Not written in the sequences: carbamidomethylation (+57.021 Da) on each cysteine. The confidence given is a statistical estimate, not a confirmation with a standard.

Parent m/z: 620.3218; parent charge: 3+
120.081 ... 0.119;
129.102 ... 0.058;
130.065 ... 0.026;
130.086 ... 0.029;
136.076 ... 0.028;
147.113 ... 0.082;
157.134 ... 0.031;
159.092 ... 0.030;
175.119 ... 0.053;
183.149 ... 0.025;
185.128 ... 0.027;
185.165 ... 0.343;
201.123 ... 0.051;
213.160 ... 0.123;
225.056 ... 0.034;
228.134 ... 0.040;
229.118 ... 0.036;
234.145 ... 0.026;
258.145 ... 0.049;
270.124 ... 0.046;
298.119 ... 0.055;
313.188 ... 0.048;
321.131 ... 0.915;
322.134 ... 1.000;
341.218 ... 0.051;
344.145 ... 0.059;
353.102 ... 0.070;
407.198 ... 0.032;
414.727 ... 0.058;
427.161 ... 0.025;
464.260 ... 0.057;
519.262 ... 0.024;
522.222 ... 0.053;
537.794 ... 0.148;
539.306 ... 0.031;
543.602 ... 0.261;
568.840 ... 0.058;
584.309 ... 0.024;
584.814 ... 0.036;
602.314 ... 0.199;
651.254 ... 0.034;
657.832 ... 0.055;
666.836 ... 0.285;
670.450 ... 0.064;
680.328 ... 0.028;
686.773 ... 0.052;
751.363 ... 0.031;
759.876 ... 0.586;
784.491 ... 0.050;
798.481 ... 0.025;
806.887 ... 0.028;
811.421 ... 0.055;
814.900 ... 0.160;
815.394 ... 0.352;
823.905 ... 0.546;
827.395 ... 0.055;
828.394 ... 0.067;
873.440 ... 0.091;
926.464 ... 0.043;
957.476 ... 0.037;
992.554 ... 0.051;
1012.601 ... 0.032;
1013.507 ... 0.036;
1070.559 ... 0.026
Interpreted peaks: y12++ (759.88); y13++ (823.91); y13-NH3++ (815.39); a2+ (185.17); y11++ (666.84); y10++ (602.31); y13-H2O++ (814.90); y9++ (537.79); b2+ (213.16); imm. F (120.08); y14++ (873.44); y7++ (414.73); y8++ (464.26); y7-NH3+ (811.42); y11-H2O++ (657.83); y1+ (175.12); b3+ (341.22); int(VQ) (228.13); b8-H2O+ (1013.51); y12-NH3++ (751.36); y4-NH3+ (539.31); imm. W (159.09)
ID: LVQWEEFVSGQPQRR (confidence 0.99)
PTMs: none
Chemical formula: C83H127N25O24
Theoretical neutral mass: 1857.9486 Da
Error: -2.7 ppm
Backbone bonds with an ion: 9 of 14
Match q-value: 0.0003
Protein match: Biogenesis of lysosome-related organelles complex 1 subunit 5 (Bloc1s5, Q8R015)
Organism: Mus musculus
Measured neutral mass: 1857.944 Da
Order not fixed by the main ion series: S9-R14
Probable co-eluting peptide: LDDINPTVLIK (2+), giving y1+ (147.11); b2+ (229.12); b3+ (344.15); y6+ (670.45); y7+ (784.49); y9+ (1012.60)

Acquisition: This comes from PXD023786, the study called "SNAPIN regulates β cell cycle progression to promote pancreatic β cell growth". Taxon: Mus musculus. Experimental condition: strain: Min6; material: pancreatic beta cell line cells; treatment: anti-Flag pull-down; extract: Flag immunoprecipitation eluate. Digested with trypsin. Spectra were recorded on Orbitrap Fusion Lumos using HCD fragmentation.